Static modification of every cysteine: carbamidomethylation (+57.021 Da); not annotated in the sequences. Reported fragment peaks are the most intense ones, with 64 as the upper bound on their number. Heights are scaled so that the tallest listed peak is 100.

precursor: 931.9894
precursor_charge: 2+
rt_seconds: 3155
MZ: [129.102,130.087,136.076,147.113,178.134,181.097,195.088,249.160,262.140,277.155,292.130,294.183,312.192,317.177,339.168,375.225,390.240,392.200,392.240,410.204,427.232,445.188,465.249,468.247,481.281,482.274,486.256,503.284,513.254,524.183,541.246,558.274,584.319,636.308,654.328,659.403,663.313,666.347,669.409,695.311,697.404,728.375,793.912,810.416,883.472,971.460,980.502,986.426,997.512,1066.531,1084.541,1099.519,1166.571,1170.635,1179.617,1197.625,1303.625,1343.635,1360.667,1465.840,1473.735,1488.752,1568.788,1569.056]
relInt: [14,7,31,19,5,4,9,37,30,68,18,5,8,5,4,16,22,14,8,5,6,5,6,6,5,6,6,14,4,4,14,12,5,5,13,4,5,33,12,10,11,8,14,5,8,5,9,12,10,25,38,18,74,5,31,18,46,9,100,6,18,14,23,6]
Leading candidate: LYLLGHGENSIYQIDK
Confidence in the match: high
Modified residues: none | Precursor mass error: +3.7 ppm | Matched intensity: 65% | Observed mass: 1861.964 Da | Order taken from the database: L1-Y2, L4-G5, G7-E8
Peak labels:
129.102,y_1-18
130.087,y_1-17
136.076,immonium Y
147.113,y_1
195.088,int. GH
249.160,a_2
262.140,y_2
277.155,b_2
292.130,int. YQ
375.225,y_3
390.240,b_3
486.256,y_4-17
503.284,y_4
666.347,y_5
669.409,a_6
697.404,b_6
793.912,y_14^2
883.472,b_8
980.502,y_8
997.512,b_9
1066.531,b_10-18
1084.541,b_10
1166.571,y_10
1179.617,b_11-18
1197.625,b_11
1303.625,y_11
1343.635,y_12-17
1473.735,y_13
1488.752,b_13

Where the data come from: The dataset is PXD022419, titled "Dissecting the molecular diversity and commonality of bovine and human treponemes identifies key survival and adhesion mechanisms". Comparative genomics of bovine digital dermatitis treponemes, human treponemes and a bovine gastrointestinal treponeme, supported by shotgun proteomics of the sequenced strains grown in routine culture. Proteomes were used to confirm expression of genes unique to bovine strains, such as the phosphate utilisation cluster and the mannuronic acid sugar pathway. Conditions of this sample: organism: Treponema phagedenis; material: cell pellet. Cleaved with trypsin. Spectra from Q Exactive.